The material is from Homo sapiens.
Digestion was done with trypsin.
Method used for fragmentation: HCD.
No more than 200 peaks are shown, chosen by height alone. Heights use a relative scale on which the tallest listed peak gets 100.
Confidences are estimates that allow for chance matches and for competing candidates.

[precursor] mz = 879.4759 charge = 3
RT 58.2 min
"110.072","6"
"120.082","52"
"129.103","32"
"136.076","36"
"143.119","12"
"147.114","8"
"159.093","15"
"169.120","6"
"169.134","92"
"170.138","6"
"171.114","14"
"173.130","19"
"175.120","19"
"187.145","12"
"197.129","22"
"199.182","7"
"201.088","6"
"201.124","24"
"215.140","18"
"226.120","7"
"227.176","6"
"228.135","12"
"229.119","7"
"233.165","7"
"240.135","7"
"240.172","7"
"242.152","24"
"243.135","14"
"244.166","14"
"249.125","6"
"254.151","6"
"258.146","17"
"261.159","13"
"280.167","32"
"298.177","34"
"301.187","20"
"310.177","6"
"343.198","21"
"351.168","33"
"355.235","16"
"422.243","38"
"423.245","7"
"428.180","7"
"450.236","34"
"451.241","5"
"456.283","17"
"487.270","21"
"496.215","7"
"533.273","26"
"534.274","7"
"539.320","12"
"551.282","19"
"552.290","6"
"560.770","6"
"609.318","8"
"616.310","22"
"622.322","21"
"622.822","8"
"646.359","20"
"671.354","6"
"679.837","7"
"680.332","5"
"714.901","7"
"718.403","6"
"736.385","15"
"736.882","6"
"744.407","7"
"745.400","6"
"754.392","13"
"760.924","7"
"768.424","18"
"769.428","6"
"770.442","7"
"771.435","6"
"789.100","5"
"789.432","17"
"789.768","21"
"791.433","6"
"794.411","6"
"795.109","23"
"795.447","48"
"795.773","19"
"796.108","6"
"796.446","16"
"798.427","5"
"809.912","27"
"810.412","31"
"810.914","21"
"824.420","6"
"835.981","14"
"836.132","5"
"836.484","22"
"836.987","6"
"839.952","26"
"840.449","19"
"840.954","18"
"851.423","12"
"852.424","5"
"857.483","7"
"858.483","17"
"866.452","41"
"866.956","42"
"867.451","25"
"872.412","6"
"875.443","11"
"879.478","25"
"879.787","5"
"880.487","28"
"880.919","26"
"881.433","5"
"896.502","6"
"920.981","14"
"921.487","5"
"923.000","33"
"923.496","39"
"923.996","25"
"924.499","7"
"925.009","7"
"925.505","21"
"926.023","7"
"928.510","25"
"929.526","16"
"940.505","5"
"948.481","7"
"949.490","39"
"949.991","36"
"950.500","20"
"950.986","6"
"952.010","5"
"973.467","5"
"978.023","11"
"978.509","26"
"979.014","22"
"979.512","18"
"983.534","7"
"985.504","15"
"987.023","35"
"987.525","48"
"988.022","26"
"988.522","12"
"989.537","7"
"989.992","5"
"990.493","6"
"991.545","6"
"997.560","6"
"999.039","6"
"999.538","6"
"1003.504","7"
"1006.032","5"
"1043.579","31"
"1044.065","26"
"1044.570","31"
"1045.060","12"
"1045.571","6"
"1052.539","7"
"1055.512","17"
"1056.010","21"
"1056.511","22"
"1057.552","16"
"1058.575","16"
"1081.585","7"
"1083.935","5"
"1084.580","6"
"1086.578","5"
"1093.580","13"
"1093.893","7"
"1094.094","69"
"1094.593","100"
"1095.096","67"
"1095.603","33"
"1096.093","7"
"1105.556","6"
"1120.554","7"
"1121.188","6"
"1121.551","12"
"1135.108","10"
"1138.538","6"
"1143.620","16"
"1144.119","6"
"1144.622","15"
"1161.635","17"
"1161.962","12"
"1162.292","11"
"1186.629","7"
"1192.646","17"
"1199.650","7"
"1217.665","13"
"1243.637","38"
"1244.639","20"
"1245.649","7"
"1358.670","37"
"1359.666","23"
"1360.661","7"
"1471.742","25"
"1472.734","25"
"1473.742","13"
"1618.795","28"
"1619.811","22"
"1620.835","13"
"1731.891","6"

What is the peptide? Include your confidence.
(pyro)-QAAPVTLQLLFLDGEEALKEWGPK
Confidence in the match: almost certain, 99%

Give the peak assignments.
imm F: 120.082
y1-H2O: 129.103
y1: 147.114
imm W: 159.093
a3: 226.120
int. AAP: 240.135
y2: 244.166
int. PVT-H2O: 280.167
int. PVT: 298.177
y3: 301.187
int. TLQ: 343.198
b4: 351.168
int. LQL: 355.235
a5: 422.243
a5 isotope: 423.245
b5: 450.236
b5 isotope: 451.241
int. TLQL: 456.283
y4: 487.270
b6-H2O: 533.273
b6-H2O isotope: 534.274
int. PVTLQ: 539.320
b6: 551.282
b6 isotope: 552.290
y5: 616.310
y11 2+: 622.322
y11 2+ isotope: 622.822
b7-H2O: 646.359
y12 2+: 679.837
y13 2+: 736.385
y13 2+ isotope: 736.882
y6: 744.407
y21 3+: 795.109
y21 3+ isotope: 795.447
y14 2+: 809.912
y14 2+ isotope: 810.412
y14 2+ 2nd isotope: 810.914
y7: 857.483
y15 2+: 866.452
y15 2+ isotope: 866.956
y15 2+ 2nd isotope: 867.451
prec 3+: 879.478
y16 2+: 923.000
y16 2+ isotope: 923.496
y16 2+ 2nd isotope: 923.996
y16 2+ 3rd isotope: 924.499
y8: 928.510
y17-H2O 2+: 978.023
y17-NH3 2+: 978.509
y17-NH3 2+ isotope: 979.014
y17-NH3 2+ 2nd isotope: 979.512
y17 2+: 987.023
y17 2+ isotope: 987.525
y17 2+ 2nd isotope: 988.022
y17 2+ 3rd isotope: 988.522
y18 2+: 1043.579
y9: 1057.552
y19 2+: 1094.094
y19 2+ isotope: 1094.593
y19 2+ 2nd isotope: 1095.096
y19 2+ 3rd isotope: 1095.603
y20-NH3 2+: 1135.108
y20 2+: 1143.620
y20 2+ isotope: 1144.119
y20 2+ 2nd isotope: 1144.622
y10: 1186.629
y11: 1243.637
y11 isotope: 1244.639
y11 2nd isotope: 1245.649
y12: 1358.670
y12 isotope: 1359.666
y12 2nd isotope: 1360.661
y13: 1471.742
y13 isotope: 1472.734
y13 2nd isotope: 1473.742
y14: 1618.795
y14 isotope: 1619.811
y15: 1731.891